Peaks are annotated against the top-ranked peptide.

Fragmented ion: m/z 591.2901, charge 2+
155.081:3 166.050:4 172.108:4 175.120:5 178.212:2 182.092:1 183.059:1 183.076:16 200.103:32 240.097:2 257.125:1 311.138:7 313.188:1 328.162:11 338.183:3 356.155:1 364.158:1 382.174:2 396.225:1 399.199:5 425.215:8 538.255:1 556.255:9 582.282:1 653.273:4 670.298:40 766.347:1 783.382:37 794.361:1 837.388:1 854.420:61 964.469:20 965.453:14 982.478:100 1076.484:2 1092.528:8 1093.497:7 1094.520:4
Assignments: 175.120 = y1 +R; 338.183 = y2 +Y; 425.215 = y3 +S; 556.255 = y4 +M; 670.298 = y5 +N; 783.382 = y6 +I; 854.420 = y7 +A; 982.478 = y8 +Q; 200.103 = b2 +AQ; 328.162 = b3 +Q; 399.199 = b4 +A; 653.273 = y5-NH3; 837.388 = y7-NH3; 964.469 = y8-H2O; 965.453 = y8-NH3; 1092.528 = y9-H2O; 182.092 = b2-H2O; 183.076 = b2-NH3; 311.138 = b3-NH3; 382.174 = b4-NH3; 172.108 = a2; 582.282 = parent-H2O²⁺; 257.125 = int. QQ; 313.188 = int. QAI
Rank 1: AQQAINMSYR (near certain, 99%)
PTMs: none | Elemental formula: C49H80N16O16S | Explained intensity: 93% | Bonds covered: 8 of 9 | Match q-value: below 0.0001 | Protein's organism: Trichoplusia ni | Measured neutral mass: 1180.566 Da

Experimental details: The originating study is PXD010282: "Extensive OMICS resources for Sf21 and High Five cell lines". The study's record names Spodoptera frugiperda and Trichoplusia ni. Sample conditions: strain: High Five; material: cells; extract: tryptic peptides, high pH reversed-phase prefractionated; method: MaxQuant Andromeda peak list, HCD FTMS. Protease for the digest: trypsin. Fragments with a clear isotope pattern were recalculated as singly charged ions.